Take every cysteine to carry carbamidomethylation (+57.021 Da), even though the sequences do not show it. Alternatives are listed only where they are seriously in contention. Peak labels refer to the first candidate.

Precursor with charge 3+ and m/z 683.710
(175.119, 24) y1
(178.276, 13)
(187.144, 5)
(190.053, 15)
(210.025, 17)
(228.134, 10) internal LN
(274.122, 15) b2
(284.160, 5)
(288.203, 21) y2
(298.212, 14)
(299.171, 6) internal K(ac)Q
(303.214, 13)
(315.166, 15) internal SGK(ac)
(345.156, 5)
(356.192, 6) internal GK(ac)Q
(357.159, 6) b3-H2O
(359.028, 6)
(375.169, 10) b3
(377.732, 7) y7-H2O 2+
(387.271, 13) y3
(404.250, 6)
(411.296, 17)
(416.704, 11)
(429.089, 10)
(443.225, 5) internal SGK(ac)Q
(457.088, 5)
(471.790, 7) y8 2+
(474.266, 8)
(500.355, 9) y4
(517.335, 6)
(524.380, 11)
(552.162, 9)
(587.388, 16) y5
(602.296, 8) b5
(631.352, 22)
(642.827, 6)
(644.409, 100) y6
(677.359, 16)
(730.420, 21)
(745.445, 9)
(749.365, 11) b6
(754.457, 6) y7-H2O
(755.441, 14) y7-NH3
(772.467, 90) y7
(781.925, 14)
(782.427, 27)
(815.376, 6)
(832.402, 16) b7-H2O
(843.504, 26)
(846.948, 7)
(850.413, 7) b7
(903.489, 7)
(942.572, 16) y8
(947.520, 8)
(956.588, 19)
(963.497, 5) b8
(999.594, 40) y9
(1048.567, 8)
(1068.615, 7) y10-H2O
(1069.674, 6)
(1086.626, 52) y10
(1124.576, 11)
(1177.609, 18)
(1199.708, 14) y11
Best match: LCTLNFTLSGK(ac)QGSLVIR, very likely, 90%
PTMs: acetylation on K11
Formula: C90H153N25O27S
Theoretical neutral mass: 2048.1088 Da
Matched intensity: 58%
Bond coverage: 15 of 17
Observed mass: 2048.108 Da
Stretches of unproven order: L1-C2, L4-N5

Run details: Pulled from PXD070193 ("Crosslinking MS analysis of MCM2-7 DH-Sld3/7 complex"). Taxonomy: Saccharomyces cerevisiae. Recorded for this sample: run type: fraction series; material: purified MCM2-7 double hexamer-Sld3/Sld7 protein complex; treatment: BS3 crosslinking; dose: 5 mM BS3; extract: tryptic peptides, size exclusion enriched crosslinked peptides; fraction: SEC fraction 9. The peptides result from digestion with trypsin. MS/MS acquired on Orbitrap Fusion Lumos.